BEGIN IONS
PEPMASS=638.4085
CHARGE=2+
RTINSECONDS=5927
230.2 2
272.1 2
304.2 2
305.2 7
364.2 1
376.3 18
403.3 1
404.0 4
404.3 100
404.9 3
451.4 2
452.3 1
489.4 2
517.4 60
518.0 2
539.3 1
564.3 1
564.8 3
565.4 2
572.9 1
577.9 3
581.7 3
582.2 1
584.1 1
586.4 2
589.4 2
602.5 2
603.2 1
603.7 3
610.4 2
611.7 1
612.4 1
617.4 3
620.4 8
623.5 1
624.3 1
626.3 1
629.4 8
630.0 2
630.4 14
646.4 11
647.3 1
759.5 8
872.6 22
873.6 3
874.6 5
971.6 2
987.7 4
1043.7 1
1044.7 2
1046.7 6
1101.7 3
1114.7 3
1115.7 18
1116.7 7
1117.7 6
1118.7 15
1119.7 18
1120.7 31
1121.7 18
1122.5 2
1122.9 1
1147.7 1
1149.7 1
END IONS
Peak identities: 646.4 [y6], 759.5 [y7], 872.6 [y8], 404.3 [b1], 517.4 [b2], 630.4 [b3], 874.6 [b5], 987.7 [b6], 1044.7 [b7], 1101.7 [b8], 376.3 [a1], 602.5 [a3], 647.3 [y6 iso1], 873.6 [y8 iso1]
Candidate: (tmtpro)-VLLPFLGGR - 99%
Theoretical neutral mass: 1274.8035 Da; Error: -0.9 ppm; Backbone bonds with an ion: 7 of 8; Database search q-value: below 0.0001; Source protein: Malto-oligosyltrehalose synthase (KY5_6309c, A0A291QIH6); Position in protein: 140-148; Taxon: Streptomyces formicae; Precursor neutral mass: 1274.802 Da; Stretches of unproven order: P4-F5

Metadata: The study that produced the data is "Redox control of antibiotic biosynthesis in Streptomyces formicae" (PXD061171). The sample analysed here came from Streptomyces formicae. Conditions of this sample: material: whole-cell biomass; medium: SFM agar; time: 5 days growth. The sample was digested using trypsin. Spectra from Orbitrap Eclipse, fragmentation method CID. The fragment scans are low resolution (about ±0.5 m/z).